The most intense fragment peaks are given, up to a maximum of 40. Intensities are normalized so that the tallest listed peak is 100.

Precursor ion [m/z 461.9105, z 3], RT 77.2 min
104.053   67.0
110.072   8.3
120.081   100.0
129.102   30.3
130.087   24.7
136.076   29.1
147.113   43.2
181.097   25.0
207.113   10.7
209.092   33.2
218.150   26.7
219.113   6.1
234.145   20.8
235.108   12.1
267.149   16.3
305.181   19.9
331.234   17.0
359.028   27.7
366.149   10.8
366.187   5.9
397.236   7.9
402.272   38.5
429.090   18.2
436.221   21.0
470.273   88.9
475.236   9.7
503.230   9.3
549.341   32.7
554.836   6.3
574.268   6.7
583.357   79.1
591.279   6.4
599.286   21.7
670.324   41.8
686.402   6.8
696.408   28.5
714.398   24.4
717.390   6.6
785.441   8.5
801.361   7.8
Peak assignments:
ion	m/z
imm. M	104.053
b2-NH3++	120.081
y1-H2O+	129.102
y1-NH3+	130.087
imm. Y	136.076
y1+	147.113
int. AY-CO	207.113
y2+	234.145
int. AY	235.108
y3+	305.181
int. MAY	366.149
y4+	436.221
b4+	470.273
b5+	583.357
y5+	599.286
y6+	670.324
a6+	686.402
b6+	714.398
b7+	785.441
y7+	801.361
Putative IDs: {"RVVDLMAYMASK": "firm, 99%"}
Elemental formula: C60H102N16O17S2 | Error: +3.4 ppm | Explained intensity: 66% | Cleavages seen: 8 of 11 | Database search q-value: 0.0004 | Peptide ends: one end was not made by the enzyme

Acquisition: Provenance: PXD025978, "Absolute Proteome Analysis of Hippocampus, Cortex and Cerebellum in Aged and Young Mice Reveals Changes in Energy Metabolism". Species sampled: Mus musculus. Recorded for this sample: strain: C57BL/10J; extract: SDS lysate, MED FASP LysC and trypsin digest. Digestion of the proteins employed trypsin. The peptide ions were fragmented by HCD; the mass spectrometer was Q Exactive HF.